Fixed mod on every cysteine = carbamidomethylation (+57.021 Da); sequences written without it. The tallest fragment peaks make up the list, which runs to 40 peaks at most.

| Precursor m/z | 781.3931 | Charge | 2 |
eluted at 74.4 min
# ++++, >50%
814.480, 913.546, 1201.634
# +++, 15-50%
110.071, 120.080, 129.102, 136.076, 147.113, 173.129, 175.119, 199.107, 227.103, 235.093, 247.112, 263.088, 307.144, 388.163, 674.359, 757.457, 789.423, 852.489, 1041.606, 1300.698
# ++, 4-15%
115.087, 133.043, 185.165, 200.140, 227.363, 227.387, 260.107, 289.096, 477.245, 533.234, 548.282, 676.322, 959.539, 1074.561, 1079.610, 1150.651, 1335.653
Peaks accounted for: 147.11 -> y1+ +K, 307.14 -> y2+ +C, 477.25 -> y4+ +AV, 548.28 -> y5+ +A, 789.42 -> y7+ +LQ, 959.54 -> y9+ +AV, 1074.56 -> y10+ +D, 1335.65 -> y13+ +GGF, 227.10 -> b2+ +PE, 129.10 -> y1-H2O+, 199.11 -> a2+, 120.08 -> Imm-F, 133.04 -> Imm-C(cam)
Proposed sequence: PEGGFDAVLQAAVCK
Confidence: 0.90
Next best: none close
Modifications: only the fixed ones; Calculated monoisotopic mass: 1560.7606 Da; Precursor mass error: +7.1 ppm; Matched intensity: 28%; Bond coverage: 8 of 14; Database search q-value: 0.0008; Protein: Integrin beta-5 (ITGB5, P18084); Protein positions: 246-260; Observed mass: 1560.772 Da; Order taken from the database: P1-E2, G3-F5, A7-V8, L9-Q10, A12-V13

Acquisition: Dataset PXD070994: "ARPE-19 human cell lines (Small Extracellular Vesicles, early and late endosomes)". Material from Homo sapiens was analysed. The sample: strain: ARPE-19; material: late endosomes; genotype: wild type. Proteins were subjected to digestion with trypsin. Data acquired on Q Exactive HF.